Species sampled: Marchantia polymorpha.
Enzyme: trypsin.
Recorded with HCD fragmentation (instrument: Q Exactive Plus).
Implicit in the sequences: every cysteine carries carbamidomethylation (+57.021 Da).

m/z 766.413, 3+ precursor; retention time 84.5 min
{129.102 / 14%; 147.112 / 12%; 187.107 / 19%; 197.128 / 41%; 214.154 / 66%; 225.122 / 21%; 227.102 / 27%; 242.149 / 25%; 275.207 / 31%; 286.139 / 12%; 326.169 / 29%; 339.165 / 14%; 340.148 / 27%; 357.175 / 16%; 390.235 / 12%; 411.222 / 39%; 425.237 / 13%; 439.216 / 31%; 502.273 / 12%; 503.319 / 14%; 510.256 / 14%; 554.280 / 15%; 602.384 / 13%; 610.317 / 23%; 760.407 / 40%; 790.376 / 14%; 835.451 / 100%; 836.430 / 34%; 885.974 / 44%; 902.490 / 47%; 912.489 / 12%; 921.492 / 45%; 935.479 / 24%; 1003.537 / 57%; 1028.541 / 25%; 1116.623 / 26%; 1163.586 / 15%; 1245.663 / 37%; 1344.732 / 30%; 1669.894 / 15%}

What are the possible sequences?
QLDVATPEVVELTGQDVLDKK 99%

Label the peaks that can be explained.
129.102 y1-H2O
147.112 y1
187.107 y3-NH3^2
214.154 a2
225.122 b2-NH3
227.102 PE internal
242.149 b2
275.207 y2
286.139 DVA internal
326.169 PEV internal
339.165 b3-H2O
340.148 b3-NH3
357.175 b3
390.235 y3
425.237 PEVV internal
439.216 b4-NH3
502.273 y9^2
503.319 y4
510.256 b5-NH3
554.280 PEVVE internal
602.384 y5
610.317 b6-H2O
760.407 precursor-H2O^3
835.451 y15^2
885.974 y16^2
902.490 y8
912.489 y17-H2O^2
921.492 y17^2
935.479 b9-H2O
1003.537 y9
1028.541 y19^2
1116.623 y10
1163.586 b11-H2O
1245.663 y11
1344.732 y12
1669.894 y15